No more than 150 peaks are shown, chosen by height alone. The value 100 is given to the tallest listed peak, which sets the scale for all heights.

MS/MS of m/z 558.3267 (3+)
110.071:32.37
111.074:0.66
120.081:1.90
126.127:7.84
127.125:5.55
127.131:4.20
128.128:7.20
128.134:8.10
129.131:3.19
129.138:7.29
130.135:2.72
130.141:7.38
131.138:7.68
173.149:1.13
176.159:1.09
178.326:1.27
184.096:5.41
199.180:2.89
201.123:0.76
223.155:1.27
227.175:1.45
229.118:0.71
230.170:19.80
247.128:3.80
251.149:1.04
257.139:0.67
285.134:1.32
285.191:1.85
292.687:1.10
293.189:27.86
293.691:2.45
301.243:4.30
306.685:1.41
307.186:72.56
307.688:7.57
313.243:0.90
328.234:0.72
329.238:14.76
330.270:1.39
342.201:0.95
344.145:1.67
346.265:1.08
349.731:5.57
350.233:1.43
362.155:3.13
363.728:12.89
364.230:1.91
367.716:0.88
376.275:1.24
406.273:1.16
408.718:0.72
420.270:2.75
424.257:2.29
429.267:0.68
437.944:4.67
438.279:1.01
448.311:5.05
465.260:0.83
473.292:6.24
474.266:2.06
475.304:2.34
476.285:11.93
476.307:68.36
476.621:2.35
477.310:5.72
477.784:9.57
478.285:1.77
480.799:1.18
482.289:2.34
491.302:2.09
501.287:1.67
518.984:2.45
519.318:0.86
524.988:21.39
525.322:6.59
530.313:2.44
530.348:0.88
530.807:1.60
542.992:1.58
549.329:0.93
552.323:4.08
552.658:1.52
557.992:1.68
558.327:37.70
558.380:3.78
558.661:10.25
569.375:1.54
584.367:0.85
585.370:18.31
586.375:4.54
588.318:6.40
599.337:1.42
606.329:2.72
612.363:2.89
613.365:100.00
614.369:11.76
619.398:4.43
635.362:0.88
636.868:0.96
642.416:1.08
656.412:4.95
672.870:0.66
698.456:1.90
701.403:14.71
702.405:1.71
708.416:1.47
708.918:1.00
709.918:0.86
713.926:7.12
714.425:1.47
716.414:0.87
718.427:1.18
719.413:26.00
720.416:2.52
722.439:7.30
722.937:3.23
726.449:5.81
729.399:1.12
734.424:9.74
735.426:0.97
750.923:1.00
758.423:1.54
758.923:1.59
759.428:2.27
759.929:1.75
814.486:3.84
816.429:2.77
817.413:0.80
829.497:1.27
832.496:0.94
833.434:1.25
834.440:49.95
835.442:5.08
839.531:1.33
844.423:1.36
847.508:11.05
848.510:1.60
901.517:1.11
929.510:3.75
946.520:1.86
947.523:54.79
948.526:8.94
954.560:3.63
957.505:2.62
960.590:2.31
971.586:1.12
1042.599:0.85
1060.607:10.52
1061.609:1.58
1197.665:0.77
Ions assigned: immonium H (110.071); immonium H+i (111.074); immonium F (120.081); tag reporter (126.127); tag reporter (127.125); tag reporter (127.131); tag reporter (128.128); tag reporter (128.134); tag reporter (129.131); tag reporter (129.138); tag reporter (130.135); tag reporter (130.141); tag reporter (131.138); int. IL-CO (199.180); int. LD-CO (201.123); int. HI-CO (223.155); int. IL (227.175); int. LD (229.118); tag ion (230.170); int. HI (251.149); int. FH-CO (257.139); int. FH (285.134); a1 (301.243); b3²⁺ (307.186); b3²⁺+i (307.688); b1 (329.238); int. ILD (342.201); int. DK(+100.02) (344.145); b4²⁺ (363.728); b4²⁺+i (364.230); y1 (376.275); y4-H2O²⁺ (408.718); b5²⁺ (420.270); a2 (448.311); y5-H2O²⁺ (465.260); y2-H2O (473.292); y5²⁺ (474.266); b2 (476.307); b2+i (477.310); b6²⁺ (477.784); b6²⁺+i (478.285); y2 (491.302); y6²⁺ (530.807); parent-H2O³⁺ (552.323); parent-H2O³⁺+i (552.658); parent³⁺ (558.327); parent³⁺+i (558.661); a3 (585.370); a3+i (586.375); y7²⁺ (599.337); b3 (613.365); b3+i (614.369); y8²⁺ (672.870); a4 (698.456); y3-H2O (701.403); y3-H2O+i (702.405); y3 (719.413); y3+i (720.416); b4 (726.449); y4-H2O (816.429); y4-NH3 (817.413); y4 (834.440); y4+i (835.442); b5 (839.531); y5-H2O (929.510); y5 (947.523); y5+i (948.526); b6 (954.560); y6-H2O (1042.599); y6 (1060.607); y6+i (1061.609); y7 (1197.665)
Match: (+229.16)-VFHILDK(+100.02)DK(+229.16)
Reliability: good
Molecular formula: C72[13C]8H127N15[15N]2O21
Explained intensity: 76%
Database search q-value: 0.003
Protein: Parvalbumin alpha (Pvalb, P32848)
Neutral mass: 1671.958 Da

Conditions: The sample comes from Mus musculus. Experimental condition: strain: C57BL/6J; material: quadriceps muscle; extract: TiO2 phosphopeptide enrichment (acetyl-lysine flow-through); sex: female; mixed groups: young, aged, aged + Corylin, pooled reference. The protease used was trypsin. The spectra were recorded on Orbitrap Fusion Lumos.